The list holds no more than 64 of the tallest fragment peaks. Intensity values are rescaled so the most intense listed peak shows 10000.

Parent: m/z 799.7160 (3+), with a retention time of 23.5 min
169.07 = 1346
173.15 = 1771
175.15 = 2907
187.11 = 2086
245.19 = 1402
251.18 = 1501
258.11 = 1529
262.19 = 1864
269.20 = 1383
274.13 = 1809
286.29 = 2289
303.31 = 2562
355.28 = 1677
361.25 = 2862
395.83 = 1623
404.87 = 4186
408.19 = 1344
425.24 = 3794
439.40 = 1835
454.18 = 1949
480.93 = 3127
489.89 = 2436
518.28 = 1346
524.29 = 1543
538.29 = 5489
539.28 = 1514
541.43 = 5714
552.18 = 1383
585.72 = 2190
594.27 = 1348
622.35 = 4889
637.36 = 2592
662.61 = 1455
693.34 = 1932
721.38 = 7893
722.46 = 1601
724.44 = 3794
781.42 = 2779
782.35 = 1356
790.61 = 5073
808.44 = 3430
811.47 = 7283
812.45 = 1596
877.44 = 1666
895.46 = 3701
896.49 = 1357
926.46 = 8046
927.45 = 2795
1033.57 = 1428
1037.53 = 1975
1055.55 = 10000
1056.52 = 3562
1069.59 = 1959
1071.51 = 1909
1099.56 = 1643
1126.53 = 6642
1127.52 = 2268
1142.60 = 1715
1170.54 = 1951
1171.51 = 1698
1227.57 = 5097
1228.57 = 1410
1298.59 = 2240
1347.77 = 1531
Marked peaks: 175.15 -> y1+ | 262.19 -> y2+ | 425.24 -> y3+ | 538.29 -> y4+ | 637.36 -> y5+ | 724.44 -> y6+ | 811.47 -> y7+ | 926.46 -> y8+ | 1055.55 -> y9+ | 1126.53 -> y10+ | 1227.57 -> y11+ | 1298.59 -> y12+ | 286.29 -> b2+ | 454.18 -> b4+ | 622.35 -> b6+ | 721.38 -> b7+ | 361.25 -> b7++ | 808.44 -> b8+ | 404.87 -> b8++ | 895.46 -> b9+ | 1099.56 -> b11+ | 1170.54 -> b12+ | 585.72 -> b12++ | 408.19 -> y3-NH3+ | 1037.53 -> y9-H2O+ | 877.44 -> b9-H2O+ | 541.43 -> b11-H2O++ | 258.11 -> a2+ | 355.28 -> a3+ | 539.28 -> y4+ isotope | 722.46 -> b7+ isotope | 812.45 -> y7+ isotope | 896.49 -> b9+ isotope | 927.45 -> y8+ isotope | 1127.52 -> y10+ isotope | 1171.51 -> b12+ isotope | 1228.57 -> y11+ isotope
Peptide: ERPAPAVSSTCATAEDSSVLYSR
Assignment confidence: 0.99
Not ruled out: nothing close
Mass error: -0.7 ppm
Backbone bonds with an ion: 18 of 22
Protein's organism: Mus musculus
Residues the ladder does not order: E1-R2, P3-A4, P5-A6, T10-C11

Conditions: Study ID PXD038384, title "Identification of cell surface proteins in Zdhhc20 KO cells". Species of origin: Mus musculus. Sample details: material: pancreatic cancer cells; genotype: wild type (parental); extract: cell surface biotinylation enrichment. Protease: trypsin. Spectra were recorded on Orbitrap Fusion Lumos using HCD fragmentation. The fragment scans are low resolution (about ±0.5 m/z).